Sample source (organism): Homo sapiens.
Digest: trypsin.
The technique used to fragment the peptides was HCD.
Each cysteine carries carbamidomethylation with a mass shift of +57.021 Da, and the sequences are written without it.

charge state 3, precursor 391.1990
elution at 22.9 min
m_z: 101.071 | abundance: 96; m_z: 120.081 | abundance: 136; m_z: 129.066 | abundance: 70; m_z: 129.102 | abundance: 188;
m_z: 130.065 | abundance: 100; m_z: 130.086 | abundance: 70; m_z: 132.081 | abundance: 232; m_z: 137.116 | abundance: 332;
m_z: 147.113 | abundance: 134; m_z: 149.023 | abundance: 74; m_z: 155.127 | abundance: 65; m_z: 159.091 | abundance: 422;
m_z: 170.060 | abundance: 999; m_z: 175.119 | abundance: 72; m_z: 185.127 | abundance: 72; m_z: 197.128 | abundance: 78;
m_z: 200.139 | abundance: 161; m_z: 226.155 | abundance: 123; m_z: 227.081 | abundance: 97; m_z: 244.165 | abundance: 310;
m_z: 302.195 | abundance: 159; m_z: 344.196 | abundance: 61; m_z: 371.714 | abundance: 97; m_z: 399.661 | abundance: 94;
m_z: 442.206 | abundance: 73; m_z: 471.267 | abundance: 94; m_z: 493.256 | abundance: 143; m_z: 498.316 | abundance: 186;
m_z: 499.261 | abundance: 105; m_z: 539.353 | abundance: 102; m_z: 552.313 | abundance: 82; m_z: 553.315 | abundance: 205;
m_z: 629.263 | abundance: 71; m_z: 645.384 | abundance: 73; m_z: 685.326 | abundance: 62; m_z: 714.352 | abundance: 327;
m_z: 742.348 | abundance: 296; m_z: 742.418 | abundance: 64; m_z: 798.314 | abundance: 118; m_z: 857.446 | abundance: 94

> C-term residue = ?
K (lysine).

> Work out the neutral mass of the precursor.
Neutral mass = 3 × (m/z − 1.00728) = 1170.575 Da.

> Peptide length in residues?
Length: 11 residues.

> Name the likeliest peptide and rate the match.
#1 WGADGDRGLPK (99%)

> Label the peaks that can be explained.
y_1-H2O = 129.10; y_1-NH3 = 130.09; y_1 = 147.11; immonium W = 159.09; y_2-H2O = 226.16; y_2 = 244.17; y_7²⁺ = 371.71; b_8-NH3²⁺ = 399.66; y_10²⁺ = 493.26; y_7 = 742.42; b_8-NH3 = 798.31; y_8 = 857.45

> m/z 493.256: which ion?
The signal at m/z 493.256 is annotated y_10²⁺: the last 10 residues (GADGDRGLPK), charge 2+.

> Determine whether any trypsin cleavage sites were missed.
Cleavage was missed after R7, for a total of 1.

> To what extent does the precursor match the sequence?
The calculated value is m/z 391.2000, and the resulting error is -2.6 ppm.

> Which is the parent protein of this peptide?
Putative RNA-binding protein 15B (RBM15B, Q8NDT2), residues 578 to 588.